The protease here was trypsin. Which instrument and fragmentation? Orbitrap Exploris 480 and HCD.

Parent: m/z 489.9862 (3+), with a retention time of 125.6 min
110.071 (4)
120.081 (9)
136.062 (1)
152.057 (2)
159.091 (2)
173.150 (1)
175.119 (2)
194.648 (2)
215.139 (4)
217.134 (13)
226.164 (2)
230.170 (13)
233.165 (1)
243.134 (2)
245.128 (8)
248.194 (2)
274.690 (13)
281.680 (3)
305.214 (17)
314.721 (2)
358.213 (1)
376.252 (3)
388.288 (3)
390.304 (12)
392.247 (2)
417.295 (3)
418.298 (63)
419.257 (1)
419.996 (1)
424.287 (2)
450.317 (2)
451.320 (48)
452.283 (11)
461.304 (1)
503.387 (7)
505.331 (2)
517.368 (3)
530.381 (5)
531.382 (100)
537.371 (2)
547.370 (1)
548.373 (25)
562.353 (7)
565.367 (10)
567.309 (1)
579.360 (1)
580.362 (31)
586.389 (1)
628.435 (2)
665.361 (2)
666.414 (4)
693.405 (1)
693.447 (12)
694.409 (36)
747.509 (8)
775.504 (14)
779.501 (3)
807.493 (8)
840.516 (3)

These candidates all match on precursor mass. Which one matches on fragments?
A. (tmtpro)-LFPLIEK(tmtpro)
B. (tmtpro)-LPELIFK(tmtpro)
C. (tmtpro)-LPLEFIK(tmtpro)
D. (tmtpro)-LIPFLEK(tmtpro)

D, sequence (tmtpro)-LIPFLEK(tmtpro).

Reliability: almost certain
Peak labels:
531.382	b2
418.298	b1
451.320	y1
580.362	y2
305.214	tag ion
775.504	b4
217.134	PF-CO internal
693.447	y3
390.304	a1
120.081	F immonium
747.509	a4
245.128	PF internal
503.387	a2
562.353	y2-H2O
215.139	LE-CO internal
840.516	y4
281.680	y2-H2O^2
628.435	b3
226.164	y1^2
243.134	LE internal
358.213	IPF internal